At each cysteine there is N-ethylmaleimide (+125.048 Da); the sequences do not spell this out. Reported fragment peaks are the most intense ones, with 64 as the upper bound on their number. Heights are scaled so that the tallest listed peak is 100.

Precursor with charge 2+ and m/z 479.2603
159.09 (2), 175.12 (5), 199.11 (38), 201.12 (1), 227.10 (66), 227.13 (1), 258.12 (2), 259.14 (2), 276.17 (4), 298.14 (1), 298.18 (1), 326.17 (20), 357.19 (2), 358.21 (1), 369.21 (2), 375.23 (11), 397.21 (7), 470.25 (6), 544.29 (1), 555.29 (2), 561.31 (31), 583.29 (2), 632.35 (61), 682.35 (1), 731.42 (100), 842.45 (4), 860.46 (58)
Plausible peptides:
- PELGVWTR | about even, 60%
- EPLGWVTR | less likely, 10%
Precursor neutral mass: 956.506 Da
Annotation (top candidate): {"imm. W": 159.09, "y1": 175.12, "a2": 199.11, "b2": 227.10, "y2-NH3": 259.14, "y2": 276.17, "a4": 369.21, "b4": 397.21, "precursor-H2O^2": 470.25, "y4-NH3": 544.29, "y4": 561.31, "b6": 682.35, "y6": 731.42, "y7-H2O": 842.45, "y7": 860.46}

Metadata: Species listed for the study: Yarrowia lipolytica and Rhodotorula toruloides. Sample conditions: strain: IFO0880; material: cells; method: label-free data-dependent acquisition, Orbitrap Fusion Lumos. Protease for the digest: trypsin. Which fragmentation method? HCD.